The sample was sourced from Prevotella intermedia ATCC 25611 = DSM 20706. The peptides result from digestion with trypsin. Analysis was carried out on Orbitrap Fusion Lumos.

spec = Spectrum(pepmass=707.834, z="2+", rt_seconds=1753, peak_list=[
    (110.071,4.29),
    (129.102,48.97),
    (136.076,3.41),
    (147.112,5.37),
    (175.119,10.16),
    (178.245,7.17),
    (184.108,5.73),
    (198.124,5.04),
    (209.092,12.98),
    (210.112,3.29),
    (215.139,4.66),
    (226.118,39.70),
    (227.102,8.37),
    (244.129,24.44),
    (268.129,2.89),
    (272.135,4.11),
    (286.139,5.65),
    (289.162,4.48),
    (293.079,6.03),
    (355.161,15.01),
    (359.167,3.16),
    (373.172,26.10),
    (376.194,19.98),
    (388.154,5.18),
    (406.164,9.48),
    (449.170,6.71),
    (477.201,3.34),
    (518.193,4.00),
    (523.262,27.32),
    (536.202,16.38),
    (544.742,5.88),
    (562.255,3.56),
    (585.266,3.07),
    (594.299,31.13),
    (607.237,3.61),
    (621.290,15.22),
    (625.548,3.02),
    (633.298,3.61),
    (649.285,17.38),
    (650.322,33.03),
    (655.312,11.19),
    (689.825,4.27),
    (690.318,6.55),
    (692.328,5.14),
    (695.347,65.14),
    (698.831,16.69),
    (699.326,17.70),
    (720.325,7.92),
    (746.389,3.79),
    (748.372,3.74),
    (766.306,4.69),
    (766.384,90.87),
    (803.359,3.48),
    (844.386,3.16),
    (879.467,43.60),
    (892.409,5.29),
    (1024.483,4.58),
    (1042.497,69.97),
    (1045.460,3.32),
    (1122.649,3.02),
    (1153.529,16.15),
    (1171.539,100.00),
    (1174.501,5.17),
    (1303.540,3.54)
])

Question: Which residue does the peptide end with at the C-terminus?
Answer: The residue is arginine (R).

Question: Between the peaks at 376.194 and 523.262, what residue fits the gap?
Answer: A difference of 147.068 is observed; it matches phenylalanine (F), residue mass 147.068.

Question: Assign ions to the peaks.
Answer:
  175.119 y1
  289.162 y2
  376.194 y3
  523.262 y4
  594.299 y5
  695.347 y6
  766.384 y7
  879.467 y8
  1042.497 y9
  1171.539 y10
  650.322 y11++
  244.129 b2
  373.172 b3
  536.202 b4
  649.285 b5
  720.325 b6
  892.409 b8
  272.135 y2-NH3
  359.167 y3-NH3
  748.372 y7-H2O
  1024.483 y9-H2O
  1153.529 y10-H2O
  226.118 b2-H2O
  227.102 b2-NH3
  355.161 b3-H2O
  518.193 b4-H2O
  803.359 b7-H2O
  621.290 a5
  692.328 a6
  698.831 precursor-H2O++
  699.326 precursor-NH3++
  293.079 int. EM[Dioxidation]
  388.154 int. EM[Dioxidation]L-H2O
  406.164 int. EM[Dioxidation]L
  477.201 int. EM[Dioxidation]LA

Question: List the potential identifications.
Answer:
#1 DKEM[Dioxidation]LATAFSNR [0.90]

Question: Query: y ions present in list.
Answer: y1, y2, y3, y4, y5, y6, y7, y8, y9, y10 and y11.

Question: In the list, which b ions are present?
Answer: b2, b3, b4, b5, b6 and b8.

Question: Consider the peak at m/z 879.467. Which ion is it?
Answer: The signal at m/z 879.467 corresponds to y8, namely the last 8 residues (LATAFSNR), charge 1+.

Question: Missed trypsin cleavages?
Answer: 1; cleavage was missed after K2.